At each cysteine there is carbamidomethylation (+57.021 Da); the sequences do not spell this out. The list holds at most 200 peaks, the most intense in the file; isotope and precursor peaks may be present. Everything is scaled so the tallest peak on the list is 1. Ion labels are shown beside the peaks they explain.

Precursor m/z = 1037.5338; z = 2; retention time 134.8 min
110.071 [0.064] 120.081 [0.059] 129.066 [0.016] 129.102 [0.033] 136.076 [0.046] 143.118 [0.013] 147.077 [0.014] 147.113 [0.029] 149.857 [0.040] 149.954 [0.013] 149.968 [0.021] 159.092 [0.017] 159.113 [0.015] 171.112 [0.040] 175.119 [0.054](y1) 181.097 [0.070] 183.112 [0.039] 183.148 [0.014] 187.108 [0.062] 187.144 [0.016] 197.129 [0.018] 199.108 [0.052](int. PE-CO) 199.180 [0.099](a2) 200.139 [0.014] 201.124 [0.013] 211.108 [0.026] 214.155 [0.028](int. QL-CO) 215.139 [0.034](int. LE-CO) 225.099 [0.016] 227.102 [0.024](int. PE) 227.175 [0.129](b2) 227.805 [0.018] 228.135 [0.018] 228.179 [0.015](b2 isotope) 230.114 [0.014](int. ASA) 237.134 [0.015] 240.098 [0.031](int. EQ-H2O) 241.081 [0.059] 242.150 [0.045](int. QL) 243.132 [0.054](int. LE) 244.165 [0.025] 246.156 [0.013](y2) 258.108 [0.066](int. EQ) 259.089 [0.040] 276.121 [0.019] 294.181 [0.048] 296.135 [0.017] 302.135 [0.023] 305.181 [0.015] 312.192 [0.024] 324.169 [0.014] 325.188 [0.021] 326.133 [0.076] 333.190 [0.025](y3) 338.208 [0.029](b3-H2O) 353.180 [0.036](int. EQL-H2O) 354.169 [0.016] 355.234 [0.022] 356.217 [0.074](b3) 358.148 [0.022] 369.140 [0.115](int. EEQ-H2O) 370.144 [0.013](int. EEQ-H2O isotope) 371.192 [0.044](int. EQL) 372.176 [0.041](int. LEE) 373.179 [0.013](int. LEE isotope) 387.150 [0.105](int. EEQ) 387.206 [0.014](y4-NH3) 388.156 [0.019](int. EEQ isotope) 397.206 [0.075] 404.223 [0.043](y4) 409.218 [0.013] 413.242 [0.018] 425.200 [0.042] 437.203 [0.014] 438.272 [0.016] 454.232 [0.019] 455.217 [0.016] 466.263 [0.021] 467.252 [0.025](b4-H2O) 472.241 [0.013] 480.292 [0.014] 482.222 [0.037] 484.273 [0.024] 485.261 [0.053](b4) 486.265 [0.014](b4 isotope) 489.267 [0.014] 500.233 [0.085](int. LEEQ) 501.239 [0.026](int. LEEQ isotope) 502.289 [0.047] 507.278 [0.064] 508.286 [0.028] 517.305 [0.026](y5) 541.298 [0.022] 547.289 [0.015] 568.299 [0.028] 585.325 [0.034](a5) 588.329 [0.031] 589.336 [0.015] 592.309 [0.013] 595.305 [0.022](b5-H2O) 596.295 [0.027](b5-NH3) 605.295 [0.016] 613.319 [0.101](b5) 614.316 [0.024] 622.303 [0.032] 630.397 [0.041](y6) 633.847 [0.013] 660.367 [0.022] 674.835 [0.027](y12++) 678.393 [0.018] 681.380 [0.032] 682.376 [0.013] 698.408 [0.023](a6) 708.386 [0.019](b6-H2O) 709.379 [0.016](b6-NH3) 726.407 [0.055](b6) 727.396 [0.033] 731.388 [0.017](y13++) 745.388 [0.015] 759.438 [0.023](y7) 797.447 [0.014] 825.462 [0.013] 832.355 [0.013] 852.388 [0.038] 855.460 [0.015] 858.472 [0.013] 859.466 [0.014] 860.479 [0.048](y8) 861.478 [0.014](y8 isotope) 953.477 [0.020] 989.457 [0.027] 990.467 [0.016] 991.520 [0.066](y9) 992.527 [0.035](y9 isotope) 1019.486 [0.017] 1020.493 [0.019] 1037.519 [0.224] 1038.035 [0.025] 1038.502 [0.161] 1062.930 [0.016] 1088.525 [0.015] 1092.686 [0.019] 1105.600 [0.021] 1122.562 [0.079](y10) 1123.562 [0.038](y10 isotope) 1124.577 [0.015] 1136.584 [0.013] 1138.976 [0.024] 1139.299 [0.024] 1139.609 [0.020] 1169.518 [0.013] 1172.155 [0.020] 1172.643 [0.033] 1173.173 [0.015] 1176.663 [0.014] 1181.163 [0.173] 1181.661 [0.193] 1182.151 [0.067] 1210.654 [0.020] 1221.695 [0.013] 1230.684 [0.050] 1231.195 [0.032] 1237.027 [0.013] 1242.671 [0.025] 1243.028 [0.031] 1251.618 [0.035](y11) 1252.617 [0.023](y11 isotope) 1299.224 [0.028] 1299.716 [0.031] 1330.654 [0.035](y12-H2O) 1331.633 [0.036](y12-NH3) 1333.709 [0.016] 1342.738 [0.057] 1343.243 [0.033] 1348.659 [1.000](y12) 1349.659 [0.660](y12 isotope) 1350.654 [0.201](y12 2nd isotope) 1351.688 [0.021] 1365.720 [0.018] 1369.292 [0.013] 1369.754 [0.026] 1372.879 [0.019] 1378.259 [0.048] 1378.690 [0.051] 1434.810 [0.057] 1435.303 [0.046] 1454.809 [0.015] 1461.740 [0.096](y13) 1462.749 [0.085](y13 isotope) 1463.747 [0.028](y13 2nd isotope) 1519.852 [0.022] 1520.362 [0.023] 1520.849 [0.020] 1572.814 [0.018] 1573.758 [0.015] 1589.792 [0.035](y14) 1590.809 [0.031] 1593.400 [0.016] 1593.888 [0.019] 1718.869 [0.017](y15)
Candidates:
* LLEEQLPEMMTELLASAR: 99%
Mods: none
Monoisotopic mass: 2073.0486 Da
Share of listed intensity explained: 51%
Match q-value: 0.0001
Protein: CBP80/20-dependent translation initiation factor (Ctif, Q6PEE2)
Protein's organism: Mus musculus
Observed mass: 2073.053 Da
Order not fixed by the main ion series: none

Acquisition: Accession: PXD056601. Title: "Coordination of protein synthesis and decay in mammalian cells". Origin (species): Mus musculus. Peptides were produced with trypsin as the protease. For these measurements the instrument was Orbitrap Exploris 480 and fragmentation was done by HCD.